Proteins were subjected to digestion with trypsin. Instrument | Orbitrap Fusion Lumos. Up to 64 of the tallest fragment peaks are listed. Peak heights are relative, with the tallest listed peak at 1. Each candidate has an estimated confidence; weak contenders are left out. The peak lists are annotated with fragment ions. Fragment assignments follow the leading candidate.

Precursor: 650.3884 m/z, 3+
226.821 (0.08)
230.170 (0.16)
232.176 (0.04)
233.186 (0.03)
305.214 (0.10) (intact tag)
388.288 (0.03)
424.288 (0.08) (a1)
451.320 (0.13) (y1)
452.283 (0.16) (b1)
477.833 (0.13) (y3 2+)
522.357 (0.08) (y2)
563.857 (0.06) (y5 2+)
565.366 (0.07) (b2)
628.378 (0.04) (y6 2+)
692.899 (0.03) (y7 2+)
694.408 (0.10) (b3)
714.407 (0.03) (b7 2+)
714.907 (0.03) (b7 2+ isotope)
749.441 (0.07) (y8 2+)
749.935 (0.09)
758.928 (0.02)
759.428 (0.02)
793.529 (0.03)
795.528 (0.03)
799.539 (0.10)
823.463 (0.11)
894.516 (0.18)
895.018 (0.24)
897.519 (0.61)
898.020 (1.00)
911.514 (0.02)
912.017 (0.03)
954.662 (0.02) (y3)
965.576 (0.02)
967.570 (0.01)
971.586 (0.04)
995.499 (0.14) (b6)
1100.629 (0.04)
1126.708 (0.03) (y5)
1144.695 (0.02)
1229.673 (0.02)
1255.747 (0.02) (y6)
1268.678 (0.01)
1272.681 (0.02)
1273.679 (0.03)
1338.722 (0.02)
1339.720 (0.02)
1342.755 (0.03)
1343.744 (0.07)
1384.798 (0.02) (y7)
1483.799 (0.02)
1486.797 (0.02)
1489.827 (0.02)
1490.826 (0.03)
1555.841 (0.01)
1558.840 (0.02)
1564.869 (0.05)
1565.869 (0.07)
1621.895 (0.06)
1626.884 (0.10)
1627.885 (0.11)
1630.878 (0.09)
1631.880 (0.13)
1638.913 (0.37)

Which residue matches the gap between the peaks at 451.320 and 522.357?
For a gap of 71.037, the match is alanine (A), with residue mass 71.037.

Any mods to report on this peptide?
Yes, as follows: a TMTpro tag on the N-terminus, a TMTpro tag on K7 and a TMTpro tag on K9.

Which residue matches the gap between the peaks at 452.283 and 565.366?
The residue mass of leucine or isoleucine (L/I) is 113.084, which matches the gap of 113.083.

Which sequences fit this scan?
[TMTpro]-FLEEGDK[TMTpro]AK[TMTpro], almost certain, 99%

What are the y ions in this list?
y1, y2, y3, y5, y6, y7 and y8.

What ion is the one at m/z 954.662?
At m/z 954.662: y3, corresponding to the last 3 residues (KAK), charge 1+.